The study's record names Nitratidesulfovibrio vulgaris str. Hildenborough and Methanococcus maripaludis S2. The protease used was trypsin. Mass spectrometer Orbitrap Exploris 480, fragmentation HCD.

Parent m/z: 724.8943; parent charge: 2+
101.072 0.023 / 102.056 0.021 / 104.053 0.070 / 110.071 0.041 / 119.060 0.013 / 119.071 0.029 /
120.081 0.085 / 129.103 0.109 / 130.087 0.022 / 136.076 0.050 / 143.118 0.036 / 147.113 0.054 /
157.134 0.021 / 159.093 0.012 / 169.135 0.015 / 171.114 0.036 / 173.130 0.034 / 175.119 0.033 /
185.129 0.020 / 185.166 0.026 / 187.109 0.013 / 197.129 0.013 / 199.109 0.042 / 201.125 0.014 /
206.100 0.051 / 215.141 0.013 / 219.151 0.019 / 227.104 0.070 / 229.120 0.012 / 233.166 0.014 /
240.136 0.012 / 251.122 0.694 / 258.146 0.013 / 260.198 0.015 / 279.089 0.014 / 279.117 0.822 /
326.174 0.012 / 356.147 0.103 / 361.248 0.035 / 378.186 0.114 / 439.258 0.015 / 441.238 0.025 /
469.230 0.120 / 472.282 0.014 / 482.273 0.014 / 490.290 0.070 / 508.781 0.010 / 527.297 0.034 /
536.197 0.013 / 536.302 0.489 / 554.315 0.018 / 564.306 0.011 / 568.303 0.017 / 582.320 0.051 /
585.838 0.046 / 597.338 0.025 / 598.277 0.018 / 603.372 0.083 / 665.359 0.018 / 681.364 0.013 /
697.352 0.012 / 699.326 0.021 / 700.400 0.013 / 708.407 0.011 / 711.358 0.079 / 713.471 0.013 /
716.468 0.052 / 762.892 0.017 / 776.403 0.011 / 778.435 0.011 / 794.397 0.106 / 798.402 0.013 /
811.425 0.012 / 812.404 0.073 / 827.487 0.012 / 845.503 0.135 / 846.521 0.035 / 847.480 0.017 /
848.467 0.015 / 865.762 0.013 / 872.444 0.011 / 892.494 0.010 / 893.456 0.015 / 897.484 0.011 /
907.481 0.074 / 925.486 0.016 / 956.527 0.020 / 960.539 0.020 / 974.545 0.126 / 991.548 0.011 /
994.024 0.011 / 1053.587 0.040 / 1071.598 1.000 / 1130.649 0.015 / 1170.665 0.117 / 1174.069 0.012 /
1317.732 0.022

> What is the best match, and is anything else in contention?
* MFVPEEIIETIK (prob. 99%)

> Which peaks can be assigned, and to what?
1071.598 = y9, 279.117 = b2, 251.122 = a2, 536.302 = y9++, 845.503 = y7, 974.545 = y8, 469.230 = internal PEEI, 1170.665 = y10, 378.186 = b3, 129.103 = y1-H2O, 356.147 = internal PEE, 120.081 = immonium F, 603.372 = y5, 711.358 = internal PEEIIE, 227.104 = internal PE, 490.290 = y4, 104.053 = immonium M, 147.113 = y1, 582.320 = internal PEEII, 585.838 = y10++, 199.109 = internal PE-CO, 1053.587 = y9-H2O, 361.248 = y3, 527.297 = y9-H2O++, 1317.732 = y11, 130.087 = y1-NH3, 102.056 = immonium E, 956.527 = y8-H2O, 260.198 = y2, 169.135 = internal VP-CO, 472.282 = y4-H2O, 197.129 = internal VP, 215.141 = internal TI, 326.174 = internal VPE, 827.487 = y7-H2O

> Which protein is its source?
UPF0210 protein MMP1427 (MMP1427, Q6LXC5, Methanococcus maripaludis), residues 1 to 12.

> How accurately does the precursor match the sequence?
Theoretical m/z 724.8889; mass error +7.4 ppm.

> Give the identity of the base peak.
The peak at m/z 1071.598 comes from y9, that is, the last 9 residues (PEEIIETIK), charge 1+.